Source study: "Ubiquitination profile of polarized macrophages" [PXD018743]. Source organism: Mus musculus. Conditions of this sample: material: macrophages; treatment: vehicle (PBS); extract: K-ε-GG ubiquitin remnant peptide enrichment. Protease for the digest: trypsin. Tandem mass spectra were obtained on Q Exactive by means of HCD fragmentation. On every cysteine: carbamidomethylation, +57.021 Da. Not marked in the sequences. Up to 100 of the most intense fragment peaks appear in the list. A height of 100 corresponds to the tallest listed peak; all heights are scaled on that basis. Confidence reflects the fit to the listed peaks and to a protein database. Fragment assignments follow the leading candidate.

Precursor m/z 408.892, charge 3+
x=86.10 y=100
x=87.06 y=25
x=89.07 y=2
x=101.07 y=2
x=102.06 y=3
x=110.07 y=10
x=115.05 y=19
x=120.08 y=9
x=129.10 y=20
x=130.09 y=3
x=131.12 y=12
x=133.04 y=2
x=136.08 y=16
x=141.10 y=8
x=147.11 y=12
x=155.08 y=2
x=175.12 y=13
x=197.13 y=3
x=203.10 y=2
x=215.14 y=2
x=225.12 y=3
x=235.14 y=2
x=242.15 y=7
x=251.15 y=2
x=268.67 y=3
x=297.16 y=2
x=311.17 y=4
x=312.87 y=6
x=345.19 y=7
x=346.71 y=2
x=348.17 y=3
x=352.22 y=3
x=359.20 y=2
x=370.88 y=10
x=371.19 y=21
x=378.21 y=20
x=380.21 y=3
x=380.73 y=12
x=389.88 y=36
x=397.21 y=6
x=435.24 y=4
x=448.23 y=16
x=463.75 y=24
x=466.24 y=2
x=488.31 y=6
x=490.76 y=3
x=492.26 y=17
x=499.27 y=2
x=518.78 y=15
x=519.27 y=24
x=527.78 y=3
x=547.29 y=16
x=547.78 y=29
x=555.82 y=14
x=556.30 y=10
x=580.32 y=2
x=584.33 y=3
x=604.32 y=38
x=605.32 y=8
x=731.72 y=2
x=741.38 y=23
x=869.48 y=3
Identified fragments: 86.10: imm L/I | 604.32: y5 | 547.78: y8-NH3++ | 741.38: y6 | 371.19: y6++ | 492.26: y7++ | 448.23: y3 | 175.12: y1 | 110.07: imm H | 556.30: y8++ | 242.15: b2 | 311.17: b4++ | 225.12: b2-NH3 | 380.21: internal K[GG]H | 133.04: imm C(cam) | 101.07: imm Q
Sequence: LQK[GG]HGVCIR, 99%
Mods: a diglycine remnant of ubiquitin on K3; Formula: C51H89N19O14S; Share of listed intensity explained: 43%; Backbone bonds with an ion: 6 of 8; Species: Mus musculus; Observed mass: 1223.654 Da